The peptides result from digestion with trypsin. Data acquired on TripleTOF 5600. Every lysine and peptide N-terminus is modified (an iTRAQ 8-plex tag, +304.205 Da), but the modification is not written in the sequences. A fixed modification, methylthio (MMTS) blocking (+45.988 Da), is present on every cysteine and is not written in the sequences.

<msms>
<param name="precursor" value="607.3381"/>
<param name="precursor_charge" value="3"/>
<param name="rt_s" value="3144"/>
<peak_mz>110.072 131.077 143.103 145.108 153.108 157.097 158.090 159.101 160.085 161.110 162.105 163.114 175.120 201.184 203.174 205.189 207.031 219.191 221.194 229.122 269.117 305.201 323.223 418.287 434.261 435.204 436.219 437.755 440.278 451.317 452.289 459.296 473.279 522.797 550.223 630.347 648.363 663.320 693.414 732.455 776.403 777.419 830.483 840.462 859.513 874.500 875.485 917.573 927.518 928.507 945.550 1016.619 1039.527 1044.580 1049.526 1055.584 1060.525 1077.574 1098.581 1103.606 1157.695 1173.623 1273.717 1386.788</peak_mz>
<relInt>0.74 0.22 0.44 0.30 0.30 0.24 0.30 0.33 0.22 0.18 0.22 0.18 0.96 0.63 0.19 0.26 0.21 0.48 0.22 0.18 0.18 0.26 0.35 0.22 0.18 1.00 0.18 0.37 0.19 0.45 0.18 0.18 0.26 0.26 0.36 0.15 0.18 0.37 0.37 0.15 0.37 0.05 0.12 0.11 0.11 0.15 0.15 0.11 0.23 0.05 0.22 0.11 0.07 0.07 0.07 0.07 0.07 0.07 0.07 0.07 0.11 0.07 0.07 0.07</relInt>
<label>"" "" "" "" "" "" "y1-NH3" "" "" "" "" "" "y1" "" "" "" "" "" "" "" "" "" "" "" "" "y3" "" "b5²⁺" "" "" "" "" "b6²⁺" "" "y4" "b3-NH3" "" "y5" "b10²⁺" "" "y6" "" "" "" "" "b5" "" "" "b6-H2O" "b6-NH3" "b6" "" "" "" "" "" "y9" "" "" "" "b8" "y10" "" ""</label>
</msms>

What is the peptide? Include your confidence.
* ARDINAVLIDMER	secure